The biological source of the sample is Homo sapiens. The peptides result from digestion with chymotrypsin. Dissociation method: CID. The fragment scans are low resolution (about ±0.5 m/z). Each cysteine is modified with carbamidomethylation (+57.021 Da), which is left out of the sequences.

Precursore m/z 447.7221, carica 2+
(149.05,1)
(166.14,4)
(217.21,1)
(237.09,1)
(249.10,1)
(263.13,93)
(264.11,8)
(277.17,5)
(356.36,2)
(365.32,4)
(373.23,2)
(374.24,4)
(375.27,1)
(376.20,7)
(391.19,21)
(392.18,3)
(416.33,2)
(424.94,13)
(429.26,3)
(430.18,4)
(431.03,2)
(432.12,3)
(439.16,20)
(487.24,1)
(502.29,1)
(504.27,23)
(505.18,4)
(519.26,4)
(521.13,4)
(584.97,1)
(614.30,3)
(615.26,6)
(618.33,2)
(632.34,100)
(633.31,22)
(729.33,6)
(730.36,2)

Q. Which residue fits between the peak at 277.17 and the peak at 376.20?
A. The gap is 99.03, which matches valine (V), residue mass 99.07.

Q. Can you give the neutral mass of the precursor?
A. 893.430 Da, where the mass equals 2 times (m/z − 1.00728).

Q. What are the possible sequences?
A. FEVQQPF
Reliability: very strong, 99%

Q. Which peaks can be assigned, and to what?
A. 166.14 -> y1 +F, 263.13 -> y2 +P, 391.19 -> y3 +Q, 519.26 -> y4 +Q, 277.17 -> b2 +FE, 376.20 -> b3 +V, 504.27 -> b4 +Q, 632.34 -> b5 +Q, 373.23 -> y3-H2O, 374.24 -> y3-NH3, 614.30 -> b5-H2O, 615.26 -> b5-NH3, 249.10 -> a2, 375.27 -> y3-NH3+i, 392.18 -> y3+i, 505.18 -> b4+i, 633.31 -> b5+i